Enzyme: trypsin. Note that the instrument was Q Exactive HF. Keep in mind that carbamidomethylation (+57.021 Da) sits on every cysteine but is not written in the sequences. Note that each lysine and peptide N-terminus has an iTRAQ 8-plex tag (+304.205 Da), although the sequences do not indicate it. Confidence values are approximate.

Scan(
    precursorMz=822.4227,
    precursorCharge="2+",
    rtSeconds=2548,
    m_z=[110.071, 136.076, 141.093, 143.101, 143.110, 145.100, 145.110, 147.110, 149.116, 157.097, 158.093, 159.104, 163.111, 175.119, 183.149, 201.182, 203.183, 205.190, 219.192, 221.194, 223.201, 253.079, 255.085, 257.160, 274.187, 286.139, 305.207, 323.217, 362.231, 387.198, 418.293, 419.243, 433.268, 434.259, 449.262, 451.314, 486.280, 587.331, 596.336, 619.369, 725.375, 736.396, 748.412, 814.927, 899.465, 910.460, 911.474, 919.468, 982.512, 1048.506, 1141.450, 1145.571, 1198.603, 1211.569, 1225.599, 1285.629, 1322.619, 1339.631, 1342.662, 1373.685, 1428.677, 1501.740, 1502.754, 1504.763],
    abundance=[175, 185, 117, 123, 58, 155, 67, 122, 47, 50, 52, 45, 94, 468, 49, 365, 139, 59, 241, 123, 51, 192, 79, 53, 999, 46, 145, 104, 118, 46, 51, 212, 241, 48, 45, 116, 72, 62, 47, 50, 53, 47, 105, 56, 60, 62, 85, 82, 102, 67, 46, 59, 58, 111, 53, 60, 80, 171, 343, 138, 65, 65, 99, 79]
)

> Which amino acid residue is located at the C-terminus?
R = arginine.

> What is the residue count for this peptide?
11 residues long.

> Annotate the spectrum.
ion	m/z
y1	175.119
y3	419.243
y8	919.468
y9	1048.506
y10	1211.569
b1	433.268
b2	596.336
b3	725.375
b5	910.460
b8	1225.599
y1-NH3	158.093
b9-NH3	1339.631
imm(Y)	136.076

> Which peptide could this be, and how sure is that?
  QYEGQLSDMLR | secure

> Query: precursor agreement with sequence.
Calc. m/z 822.4219, error +1.0 ppm.